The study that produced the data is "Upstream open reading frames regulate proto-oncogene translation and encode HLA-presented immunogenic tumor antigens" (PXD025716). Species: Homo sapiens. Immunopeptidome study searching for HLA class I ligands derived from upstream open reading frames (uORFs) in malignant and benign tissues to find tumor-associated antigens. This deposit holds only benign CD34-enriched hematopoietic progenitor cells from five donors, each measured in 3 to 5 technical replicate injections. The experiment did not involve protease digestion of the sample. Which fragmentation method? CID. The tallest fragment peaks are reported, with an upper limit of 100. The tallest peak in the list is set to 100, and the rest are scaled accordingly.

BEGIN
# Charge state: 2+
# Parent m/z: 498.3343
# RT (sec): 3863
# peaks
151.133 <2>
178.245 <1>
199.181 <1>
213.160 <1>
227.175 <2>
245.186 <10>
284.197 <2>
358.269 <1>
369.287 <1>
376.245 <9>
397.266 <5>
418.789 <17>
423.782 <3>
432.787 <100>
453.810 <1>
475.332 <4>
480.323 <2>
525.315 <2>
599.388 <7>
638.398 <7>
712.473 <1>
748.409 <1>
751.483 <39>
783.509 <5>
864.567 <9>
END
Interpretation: APRTVLLLL
Assignment confidence: leaning
Alternative assignments: none
Assignments: {"245.19": "y2", "358.27": "y3", "525.32": "b5", "638.40": "b6", "751.48": "b7", "376.25": "b7²⁺", "864.57": "b8", "432.79": "b8²⁺", "227.18": "y2-H2O", "453.81": "y8-H2O²⁺", "423.78": "b8-H2O²⁺", "213.16": "internal-VL"}